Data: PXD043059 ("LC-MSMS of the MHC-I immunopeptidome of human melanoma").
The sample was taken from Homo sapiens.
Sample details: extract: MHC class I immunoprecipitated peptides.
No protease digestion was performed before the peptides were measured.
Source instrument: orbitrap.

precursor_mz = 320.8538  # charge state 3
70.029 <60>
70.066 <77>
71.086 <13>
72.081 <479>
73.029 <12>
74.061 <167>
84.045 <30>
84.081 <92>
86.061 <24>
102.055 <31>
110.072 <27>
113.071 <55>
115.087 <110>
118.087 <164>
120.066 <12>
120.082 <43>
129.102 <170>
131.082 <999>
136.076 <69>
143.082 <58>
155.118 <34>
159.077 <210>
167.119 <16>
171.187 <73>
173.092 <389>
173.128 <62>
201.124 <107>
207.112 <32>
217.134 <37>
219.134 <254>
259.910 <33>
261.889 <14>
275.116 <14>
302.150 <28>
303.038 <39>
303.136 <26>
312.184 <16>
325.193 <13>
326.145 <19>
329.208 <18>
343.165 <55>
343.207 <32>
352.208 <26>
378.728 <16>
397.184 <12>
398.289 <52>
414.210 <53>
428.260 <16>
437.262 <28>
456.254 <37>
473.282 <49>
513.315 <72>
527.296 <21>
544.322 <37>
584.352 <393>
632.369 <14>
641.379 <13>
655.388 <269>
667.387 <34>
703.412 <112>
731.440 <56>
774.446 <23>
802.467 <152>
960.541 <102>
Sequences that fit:
* SVAVRATGLS 0.99
PTMs: none
Error: -0.4 ppm
Matched intensity: 32%
Protein's organism: Homo sapiens
Assignments:
72.081 → immonium V
74.061 → immonium T
201.124 → y2-H2O+
219.134 → y2+
343.207 → b7++
352.208 → y7++
428.260 → b9++
437.262 → y9++
513.315 → b5+
584.352 → b6+
667.387 → b7-H2O+
703.412 → y7+
774.446 → y8+
960.541 → parent+